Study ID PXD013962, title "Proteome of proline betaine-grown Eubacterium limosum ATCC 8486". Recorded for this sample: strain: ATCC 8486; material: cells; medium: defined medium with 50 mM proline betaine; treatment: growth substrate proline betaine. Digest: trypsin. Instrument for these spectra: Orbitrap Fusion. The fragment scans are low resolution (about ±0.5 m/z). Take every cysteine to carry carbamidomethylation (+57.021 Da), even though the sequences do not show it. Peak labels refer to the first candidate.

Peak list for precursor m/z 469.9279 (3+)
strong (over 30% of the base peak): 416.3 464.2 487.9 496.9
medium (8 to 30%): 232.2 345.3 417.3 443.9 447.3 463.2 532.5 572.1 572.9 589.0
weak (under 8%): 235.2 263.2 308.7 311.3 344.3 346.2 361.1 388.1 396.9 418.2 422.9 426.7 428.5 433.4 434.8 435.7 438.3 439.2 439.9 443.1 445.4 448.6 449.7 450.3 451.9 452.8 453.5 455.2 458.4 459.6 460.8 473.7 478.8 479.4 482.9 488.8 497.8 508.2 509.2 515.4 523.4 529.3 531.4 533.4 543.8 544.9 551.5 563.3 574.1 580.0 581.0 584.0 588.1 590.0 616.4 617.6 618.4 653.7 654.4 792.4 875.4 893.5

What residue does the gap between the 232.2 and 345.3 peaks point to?
The spacing comes out at 113.1. That corresponds to leucine or isoleucine (L/I), residue mass 113.1.

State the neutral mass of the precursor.
Neutral mass = 3 × (m/z − 1.00728) = 1406.762 Da.

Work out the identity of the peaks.
232.2: y2, 345.3: y3, 416.3: y4, 515.4: y5, 616.4: y6, 396.9: b8²⁺, 447.3: b9²⁺, 496.9: b10²⁺, 532.5: b11²⁺, 589.0: b12²⁺, 617.6: b13²⁺, 487.9: b10-H2O²⁺, 463.2: y10-H2O²⁺ or y10-NH3²⁺, 464.2: parent-H2O³⁺, 417.3: y4 13C

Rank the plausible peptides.
1. IHNTSPAATVALGR (99%)

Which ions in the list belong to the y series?
y2, y3, y4, y5 and y6.